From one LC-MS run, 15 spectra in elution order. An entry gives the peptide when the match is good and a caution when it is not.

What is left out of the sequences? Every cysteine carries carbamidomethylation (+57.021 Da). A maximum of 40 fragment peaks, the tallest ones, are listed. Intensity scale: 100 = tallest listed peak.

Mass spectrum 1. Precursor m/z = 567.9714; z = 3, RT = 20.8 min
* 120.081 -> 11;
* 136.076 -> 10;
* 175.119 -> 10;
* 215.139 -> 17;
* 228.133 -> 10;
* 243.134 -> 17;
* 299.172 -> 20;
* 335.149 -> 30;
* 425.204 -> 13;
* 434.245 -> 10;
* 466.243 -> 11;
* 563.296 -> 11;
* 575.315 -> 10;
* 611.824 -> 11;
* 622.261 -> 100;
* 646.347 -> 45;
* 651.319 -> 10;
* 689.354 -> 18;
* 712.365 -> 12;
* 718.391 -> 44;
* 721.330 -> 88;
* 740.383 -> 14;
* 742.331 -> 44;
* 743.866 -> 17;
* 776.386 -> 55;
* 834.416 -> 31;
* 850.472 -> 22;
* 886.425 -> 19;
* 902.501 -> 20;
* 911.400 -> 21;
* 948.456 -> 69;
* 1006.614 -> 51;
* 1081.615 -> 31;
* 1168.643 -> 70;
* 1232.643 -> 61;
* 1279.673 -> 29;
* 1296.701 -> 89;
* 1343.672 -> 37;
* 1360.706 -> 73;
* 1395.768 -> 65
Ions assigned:
* 175.119 = y1 +R
* 466.243 = y8²⁺
* 1232.643 = y11 +STI
* 1360.706 = y12 +Q
* 243.134 = b2 +EL
* 434.245 = y8-CH4SO²⁺
* 1081.615 = y10-CH4SO
* 1168.643 = y11-CH4SO
* 1296.701 = y12-CH4SO
* 1343.672 = y12-NH3
* 1395.768 = y13-CH4SO
* 850.472 = b8-H2O
* 215.139 = a2
Match: ELVQSTIPLRGEM(ox)GR
ID confidence: likely, 80%
Not ruled out: -

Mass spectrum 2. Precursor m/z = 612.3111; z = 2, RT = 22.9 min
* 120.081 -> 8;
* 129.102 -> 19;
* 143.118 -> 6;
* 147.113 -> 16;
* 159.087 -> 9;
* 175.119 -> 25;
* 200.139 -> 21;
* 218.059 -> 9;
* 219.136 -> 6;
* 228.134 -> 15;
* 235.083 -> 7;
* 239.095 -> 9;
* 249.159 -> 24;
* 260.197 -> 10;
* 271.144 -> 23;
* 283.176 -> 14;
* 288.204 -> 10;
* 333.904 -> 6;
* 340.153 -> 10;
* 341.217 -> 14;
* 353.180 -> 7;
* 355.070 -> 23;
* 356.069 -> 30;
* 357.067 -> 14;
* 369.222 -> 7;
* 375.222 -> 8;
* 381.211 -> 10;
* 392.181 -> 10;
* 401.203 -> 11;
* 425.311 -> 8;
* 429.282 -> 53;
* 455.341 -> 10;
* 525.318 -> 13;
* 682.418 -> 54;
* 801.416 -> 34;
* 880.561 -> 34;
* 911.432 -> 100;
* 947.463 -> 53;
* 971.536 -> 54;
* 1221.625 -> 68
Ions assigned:
* 147.113 = y1 +K
* 260.197 = y2 +I
* 375.222 = y3 +D
* 381.211 = y7²⁺
* 947.463 = y9 +DA
* 392.181 = b3 +LYD
* 129.102 = y1-H2O
* 249.159 = a2
Match: LYDAATVDDIK
ID confidence: very likely, 90%
Not ruled out: -
Molecular formula: C54H86N12O20
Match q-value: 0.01

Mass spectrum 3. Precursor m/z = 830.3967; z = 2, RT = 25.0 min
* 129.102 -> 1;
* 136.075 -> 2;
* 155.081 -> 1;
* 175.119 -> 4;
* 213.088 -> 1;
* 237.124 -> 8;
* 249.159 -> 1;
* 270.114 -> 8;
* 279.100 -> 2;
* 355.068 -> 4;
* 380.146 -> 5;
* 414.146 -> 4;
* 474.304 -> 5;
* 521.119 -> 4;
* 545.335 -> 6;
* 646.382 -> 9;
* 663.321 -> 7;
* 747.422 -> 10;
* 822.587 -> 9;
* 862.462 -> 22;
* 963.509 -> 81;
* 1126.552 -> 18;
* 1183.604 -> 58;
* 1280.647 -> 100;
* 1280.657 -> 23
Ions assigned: no ion series assigned
Match: unidentified

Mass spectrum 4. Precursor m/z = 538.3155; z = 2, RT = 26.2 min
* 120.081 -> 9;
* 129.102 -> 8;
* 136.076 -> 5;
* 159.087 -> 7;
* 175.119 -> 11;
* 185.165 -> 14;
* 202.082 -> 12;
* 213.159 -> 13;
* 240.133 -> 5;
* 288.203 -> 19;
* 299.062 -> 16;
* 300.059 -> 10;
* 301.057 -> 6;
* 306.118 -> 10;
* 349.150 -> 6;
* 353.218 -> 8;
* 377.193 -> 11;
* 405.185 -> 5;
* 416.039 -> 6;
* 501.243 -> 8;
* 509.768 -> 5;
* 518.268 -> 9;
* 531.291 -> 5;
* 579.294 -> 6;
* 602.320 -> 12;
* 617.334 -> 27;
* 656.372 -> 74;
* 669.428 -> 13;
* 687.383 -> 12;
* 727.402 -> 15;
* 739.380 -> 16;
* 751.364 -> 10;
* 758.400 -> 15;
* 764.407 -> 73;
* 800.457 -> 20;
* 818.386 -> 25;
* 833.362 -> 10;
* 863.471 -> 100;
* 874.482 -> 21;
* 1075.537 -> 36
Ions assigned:
* 175.119 = y1 +R
* 518.268 = y4 +NTQ
* 617.334 = y5 +V
* 764.407 = y6 +F
* 863.471 = y7 +V
* 213.159 = b2 +VI
* 501.243 = y4-NH3
* 185.165 = a2
* 120.081 = immonium F
Match: VIVFVNTQR
ID confidence: very likely, 95%
Not ruled out: -
Molecular formula: C49H82N14O13
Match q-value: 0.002

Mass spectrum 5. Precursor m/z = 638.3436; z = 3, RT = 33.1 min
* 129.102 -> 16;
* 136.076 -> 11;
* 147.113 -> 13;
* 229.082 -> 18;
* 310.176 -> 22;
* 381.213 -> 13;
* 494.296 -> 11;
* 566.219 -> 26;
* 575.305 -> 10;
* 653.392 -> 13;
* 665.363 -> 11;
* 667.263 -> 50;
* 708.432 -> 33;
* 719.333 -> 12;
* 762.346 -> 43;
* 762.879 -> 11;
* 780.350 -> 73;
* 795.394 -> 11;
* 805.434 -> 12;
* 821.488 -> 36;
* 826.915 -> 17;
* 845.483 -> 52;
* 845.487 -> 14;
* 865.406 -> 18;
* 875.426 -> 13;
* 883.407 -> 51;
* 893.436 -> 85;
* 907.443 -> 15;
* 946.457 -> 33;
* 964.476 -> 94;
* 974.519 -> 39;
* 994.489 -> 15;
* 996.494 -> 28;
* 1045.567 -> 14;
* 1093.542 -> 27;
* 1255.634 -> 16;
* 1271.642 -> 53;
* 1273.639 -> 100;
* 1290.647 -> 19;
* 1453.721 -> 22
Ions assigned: no ion series assigned
Match: not identified

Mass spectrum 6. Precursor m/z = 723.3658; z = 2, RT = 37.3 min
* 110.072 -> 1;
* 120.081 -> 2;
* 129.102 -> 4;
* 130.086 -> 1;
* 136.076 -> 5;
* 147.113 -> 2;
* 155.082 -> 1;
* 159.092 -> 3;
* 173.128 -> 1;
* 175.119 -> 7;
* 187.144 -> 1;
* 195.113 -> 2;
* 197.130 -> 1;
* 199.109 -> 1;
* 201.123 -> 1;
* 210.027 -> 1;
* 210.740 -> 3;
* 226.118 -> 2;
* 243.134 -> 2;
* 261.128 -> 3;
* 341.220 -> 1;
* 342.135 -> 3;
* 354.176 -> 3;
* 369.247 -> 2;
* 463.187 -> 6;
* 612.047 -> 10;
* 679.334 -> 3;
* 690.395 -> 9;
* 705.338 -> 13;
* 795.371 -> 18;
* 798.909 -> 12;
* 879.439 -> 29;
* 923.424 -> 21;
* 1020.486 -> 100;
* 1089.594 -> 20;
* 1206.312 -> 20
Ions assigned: no ion series assigned
Match: unassigned

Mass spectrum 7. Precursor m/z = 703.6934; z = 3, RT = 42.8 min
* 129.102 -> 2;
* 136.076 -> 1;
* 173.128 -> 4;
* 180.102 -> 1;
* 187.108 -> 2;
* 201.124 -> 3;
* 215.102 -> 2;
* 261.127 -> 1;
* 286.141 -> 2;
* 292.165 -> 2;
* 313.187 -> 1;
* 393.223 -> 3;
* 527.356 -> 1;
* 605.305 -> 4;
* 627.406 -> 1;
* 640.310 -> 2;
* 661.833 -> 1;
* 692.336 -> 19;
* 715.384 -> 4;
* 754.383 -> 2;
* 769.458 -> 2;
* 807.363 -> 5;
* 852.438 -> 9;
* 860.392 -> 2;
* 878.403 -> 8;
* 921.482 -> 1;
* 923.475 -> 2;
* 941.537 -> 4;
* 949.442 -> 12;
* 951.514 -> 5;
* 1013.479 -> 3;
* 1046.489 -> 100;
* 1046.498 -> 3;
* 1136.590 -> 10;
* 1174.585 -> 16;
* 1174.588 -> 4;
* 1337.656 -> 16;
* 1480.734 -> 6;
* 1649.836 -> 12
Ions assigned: no ion series assigned
Match: unknown
Some peaks fit a peptide that may have been co-isolated: TVLM(ox)AAGLYKPAADSPDFAR/3 at m/z 704.03, with b2 201.124, y3 393.223, y5 605.305, y6 692.336, y7 807.363, y8 878.403, y9 949.442, y10 1046.489, y11 1174.585, y12 1337.656, y16 1649.836

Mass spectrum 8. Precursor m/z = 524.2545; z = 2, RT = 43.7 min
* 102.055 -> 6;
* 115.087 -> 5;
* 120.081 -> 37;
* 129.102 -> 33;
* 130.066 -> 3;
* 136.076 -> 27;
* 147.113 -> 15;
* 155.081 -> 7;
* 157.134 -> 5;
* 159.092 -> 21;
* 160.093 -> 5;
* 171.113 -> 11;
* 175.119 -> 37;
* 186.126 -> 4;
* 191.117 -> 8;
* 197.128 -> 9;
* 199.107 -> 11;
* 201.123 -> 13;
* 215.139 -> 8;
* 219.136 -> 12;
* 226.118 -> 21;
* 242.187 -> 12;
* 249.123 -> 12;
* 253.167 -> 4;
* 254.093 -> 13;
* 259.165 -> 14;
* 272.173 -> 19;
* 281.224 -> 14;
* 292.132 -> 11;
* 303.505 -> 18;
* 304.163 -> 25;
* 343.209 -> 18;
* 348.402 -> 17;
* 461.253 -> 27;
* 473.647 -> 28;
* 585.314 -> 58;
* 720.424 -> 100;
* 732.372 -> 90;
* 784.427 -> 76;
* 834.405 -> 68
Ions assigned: no ion series assigned
Match: no peptide assigned

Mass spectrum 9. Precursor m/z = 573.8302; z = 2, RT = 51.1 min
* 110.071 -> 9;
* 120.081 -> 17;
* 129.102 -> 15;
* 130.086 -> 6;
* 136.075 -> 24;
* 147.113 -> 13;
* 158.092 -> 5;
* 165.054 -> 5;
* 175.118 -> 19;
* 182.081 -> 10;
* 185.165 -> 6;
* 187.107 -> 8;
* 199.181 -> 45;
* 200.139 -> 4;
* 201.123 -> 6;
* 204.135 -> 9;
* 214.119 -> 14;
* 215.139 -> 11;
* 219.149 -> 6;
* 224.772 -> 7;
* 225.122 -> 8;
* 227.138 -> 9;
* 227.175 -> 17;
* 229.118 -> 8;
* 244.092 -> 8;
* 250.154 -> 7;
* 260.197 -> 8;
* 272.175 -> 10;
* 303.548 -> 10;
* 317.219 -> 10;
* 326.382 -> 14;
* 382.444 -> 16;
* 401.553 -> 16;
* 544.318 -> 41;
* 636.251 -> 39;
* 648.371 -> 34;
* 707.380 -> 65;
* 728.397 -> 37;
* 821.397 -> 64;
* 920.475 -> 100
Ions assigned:
* 147.113 = y1 +K
* 204.135 = y2 +G
* 317.219 = y3 +I
* 707.380 = y6 +FDQ
* 920.475 = y8 +VN
* 227.175 = b2 +LI
* 129.102 = y1-H2O
* 130.086 = y1-NH3
* 187.107 = y2-NH3
* 199.181 = a2
* 120.081 = immonium F
Match: LIVNFDQIGK
ID confidence: likely, 80%
Not ruled out: -

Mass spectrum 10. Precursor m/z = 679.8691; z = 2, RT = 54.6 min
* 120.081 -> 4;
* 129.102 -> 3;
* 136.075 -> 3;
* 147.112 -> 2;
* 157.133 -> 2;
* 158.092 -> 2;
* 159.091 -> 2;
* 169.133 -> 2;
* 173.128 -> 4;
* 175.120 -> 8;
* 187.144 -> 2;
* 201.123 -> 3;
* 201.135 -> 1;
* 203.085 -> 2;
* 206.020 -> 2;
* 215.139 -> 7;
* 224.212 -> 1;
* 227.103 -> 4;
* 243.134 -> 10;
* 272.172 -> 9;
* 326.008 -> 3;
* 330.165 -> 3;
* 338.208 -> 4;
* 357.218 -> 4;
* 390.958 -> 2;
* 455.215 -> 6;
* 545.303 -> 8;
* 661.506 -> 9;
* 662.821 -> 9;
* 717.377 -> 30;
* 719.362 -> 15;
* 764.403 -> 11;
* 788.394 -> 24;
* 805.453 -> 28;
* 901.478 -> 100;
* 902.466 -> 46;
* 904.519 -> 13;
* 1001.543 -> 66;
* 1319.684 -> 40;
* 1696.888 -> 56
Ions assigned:
* 175.120 = y1 +R
* 545.303 = y5
* 805.453 = y7 +FL
* 904.519 = y8 +V
* 455.215 = b4
* 158.092 = y1-NH3
* 169.133 = a2
* 120.081 = immonium F
Match: VPEEVFLVAAER
ID confidence: toss-up, 60%
Not ruled out: -

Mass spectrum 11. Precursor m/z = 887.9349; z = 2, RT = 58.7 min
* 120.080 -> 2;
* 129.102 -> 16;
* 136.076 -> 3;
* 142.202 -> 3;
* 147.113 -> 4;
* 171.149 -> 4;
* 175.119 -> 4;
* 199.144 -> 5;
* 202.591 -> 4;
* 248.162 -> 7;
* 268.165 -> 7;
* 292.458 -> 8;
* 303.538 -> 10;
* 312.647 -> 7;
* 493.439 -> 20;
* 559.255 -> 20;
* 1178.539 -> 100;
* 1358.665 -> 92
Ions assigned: no ion series assigned
Match: not identified

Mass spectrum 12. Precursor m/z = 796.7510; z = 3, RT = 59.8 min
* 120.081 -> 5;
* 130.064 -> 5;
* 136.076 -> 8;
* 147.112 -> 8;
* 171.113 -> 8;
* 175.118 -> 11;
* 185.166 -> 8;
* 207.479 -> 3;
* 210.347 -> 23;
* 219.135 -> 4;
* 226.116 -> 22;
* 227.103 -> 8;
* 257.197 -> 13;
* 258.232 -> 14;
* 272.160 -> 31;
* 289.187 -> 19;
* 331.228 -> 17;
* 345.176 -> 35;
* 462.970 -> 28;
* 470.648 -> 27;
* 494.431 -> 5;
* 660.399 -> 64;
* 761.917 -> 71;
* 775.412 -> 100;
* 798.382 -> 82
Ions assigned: no ion series assigned
Match: none found

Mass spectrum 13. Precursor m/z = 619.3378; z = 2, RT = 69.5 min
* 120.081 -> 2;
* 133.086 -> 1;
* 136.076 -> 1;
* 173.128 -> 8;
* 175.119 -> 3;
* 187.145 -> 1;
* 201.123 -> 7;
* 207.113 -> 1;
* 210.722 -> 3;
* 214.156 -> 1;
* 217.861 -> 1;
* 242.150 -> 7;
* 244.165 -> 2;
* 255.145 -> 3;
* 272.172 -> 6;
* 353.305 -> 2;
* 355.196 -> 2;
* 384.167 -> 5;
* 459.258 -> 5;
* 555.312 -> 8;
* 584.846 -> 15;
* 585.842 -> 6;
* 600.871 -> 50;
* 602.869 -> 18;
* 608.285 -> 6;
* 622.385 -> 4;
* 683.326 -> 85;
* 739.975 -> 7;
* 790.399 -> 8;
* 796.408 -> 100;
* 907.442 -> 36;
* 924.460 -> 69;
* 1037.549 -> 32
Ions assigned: no ion series assigned
Match: unknown

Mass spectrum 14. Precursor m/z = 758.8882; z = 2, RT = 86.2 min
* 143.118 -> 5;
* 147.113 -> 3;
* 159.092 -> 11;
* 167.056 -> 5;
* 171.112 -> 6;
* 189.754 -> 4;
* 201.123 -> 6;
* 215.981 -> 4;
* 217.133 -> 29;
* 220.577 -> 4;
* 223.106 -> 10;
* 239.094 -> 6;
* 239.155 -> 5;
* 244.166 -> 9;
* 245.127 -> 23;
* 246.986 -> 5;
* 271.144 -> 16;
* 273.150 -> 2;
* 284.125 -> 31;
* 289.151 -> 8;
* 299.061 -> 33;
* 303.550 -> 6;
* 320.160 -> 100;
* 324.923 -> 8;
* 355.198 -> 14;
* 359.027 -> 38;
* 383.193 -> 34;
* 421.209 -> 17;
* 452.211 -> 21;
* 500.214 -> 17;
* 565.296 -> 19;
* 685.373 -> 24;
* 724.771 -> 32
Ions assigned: no ion series assigned
Match: unknown

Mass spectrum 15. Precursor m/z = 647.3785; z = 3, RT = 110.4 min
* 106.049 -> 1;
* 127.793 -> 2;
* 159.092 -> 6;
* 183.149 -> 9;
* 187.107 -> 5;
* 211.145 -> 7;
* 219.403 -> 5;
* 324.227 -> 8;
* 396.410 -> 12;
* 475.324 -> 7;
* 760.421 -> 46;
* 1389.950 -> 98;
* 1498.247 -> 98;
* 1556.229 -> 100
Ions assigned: no ion series assigned
Match: no reliable match

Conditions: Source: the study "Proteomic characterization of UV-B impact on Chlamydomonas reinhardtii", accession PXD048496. The analysed material came from Chlamydomonas reinhardtii. The study examines how UV-B exposure changes the proteome of the green alga Chlamydomonas reinhardtii, with attention to photoprotection and light-harvesting complex proteins. Cells were exposed to UV-B or kept under a UV-B-blocking filter, both under dim white light, for 16 h, in three biological replicates each. Digestion was done with trypsin. Instrument: Q Exactive HF.